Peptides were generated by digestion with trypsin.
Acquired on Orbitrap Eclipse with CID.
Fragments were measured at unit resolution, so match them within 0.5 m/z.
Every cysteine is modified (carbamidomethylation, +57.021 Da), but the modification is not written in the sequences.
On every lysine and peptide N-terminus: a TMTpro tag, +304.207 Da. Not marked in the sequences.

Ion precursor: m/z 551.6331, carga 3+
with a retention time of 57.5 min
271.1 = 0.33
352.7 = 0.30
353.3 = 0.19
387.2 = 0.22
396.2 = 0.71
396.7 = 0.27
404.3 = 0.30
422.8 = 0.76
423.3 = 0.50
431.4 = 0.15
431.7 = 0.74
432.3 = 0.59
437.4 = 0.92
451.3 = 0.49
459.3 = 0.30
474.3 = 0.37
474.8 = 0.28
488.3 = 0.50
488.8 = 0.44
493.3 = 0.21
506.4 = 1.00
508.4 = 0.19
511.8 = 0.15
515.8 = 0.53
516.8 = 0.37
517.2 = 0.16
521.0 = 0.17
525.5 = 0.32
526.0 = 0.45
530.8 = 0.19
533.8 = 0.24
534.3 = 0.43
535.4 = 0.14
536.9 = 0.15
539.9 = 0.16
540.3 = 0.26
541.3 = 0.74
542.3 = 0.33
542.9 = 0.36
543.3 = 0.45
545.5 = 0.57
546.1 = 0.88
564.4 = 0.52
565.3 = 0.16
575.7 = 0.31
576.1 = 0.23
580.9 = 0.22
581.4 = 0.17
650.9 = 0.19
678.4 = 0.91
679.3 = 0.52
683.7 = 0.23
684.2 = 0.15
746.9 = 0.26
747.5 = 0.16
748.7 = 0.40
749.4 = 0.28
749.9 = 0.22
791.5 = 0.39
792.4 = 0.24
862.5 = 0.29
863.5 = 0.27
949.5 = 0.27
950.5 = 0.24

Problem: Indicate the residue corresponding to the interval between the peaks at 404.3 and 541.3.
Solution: Subtraction gives 137.0, which matches the residue mass of histidine (H) (137.1).

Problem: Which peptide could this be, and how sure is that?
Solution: VHYSAINANGFR
Probability: 0.99

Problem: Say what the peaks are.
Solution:
y6 678.4
y8^2+ or b5^2+ 431.7
b2 541.3
y7^2+ or b4^2+ 396.2
b7^2+ 545.5
y5 564.4
y6 13C 679.3
b6^2+ 488.3
y7 or b4 791.5
b2 13C 542.3
b1 404.3
b3^2+ 352.7
y8 or b5 862.5
y9 949.5
b8^2+ 580.9
y4 493.3
y5 13C 565.3

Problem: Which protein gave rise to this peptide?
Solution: Cold shock protein CspD (KY5_4638c, A0A291QDS1), residues 29 to 40.